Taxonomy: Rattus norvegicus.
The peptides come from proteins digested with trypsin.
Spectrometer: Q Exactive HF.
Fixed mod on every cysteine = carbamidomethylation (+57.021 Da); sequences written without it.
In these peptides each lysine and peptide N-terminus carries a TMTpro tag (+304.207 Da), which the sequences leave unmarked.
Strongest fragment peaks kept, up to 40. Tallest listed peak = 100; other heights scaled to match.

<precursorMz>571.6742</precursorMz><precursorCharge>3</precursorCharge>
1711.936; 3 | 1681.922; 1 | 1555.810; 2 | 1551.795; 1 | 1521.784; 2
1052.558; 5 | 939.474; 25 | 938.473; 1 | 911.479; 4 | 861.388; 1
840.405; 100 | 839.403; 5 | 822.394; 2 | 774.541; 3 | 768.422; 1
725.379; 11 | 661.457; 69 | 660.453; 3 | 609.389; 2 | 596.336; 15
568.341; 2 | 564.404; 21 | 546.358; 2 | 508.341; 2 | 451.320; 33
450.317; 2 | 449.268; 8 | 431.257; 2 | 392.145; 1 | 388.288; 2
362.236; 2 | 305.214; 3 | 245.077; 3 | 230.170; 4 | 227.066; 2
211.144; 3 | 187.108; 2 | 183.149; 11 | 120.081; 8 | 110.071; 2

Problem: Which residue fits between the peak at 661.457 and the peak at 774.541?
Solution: With a residue mass of 113.084, leucine or isoleucine (L/I) matches the gap of 113.084.

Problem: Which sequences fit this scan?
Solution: GSFEDVLPLK - 99%

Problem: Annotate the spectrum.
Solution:
- y1, 451.320
- y2, 564.404
- y3, 661.457
- y4, 774.541
- b1, 362.236
- b2, 449.268
- b3, 596.336
- b4, 725.379
- b5, 840.405
- b6, 939.474
- b7, 1052.558
- b2-H2O, 431.257
- b5-H2O, 822.394
- a3, 568.341
- a6, 911.479
- internal LP-CO, 183.149
- internal LP, 211.144
- internal ED-H2O, 227.066
- internal ED, 245.077
- internal FED, 392.145
- F immonium, 120.081
- whole tag, 305.214

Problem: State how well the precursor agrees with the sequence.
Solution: Expected m/z 571.6741; deviation +0.1 ppm.

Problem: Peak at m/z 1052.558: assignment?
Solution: m/z 1052.558 corresponds to b7, i.e. the first 7 residues (GSFEDVL), charge 1+.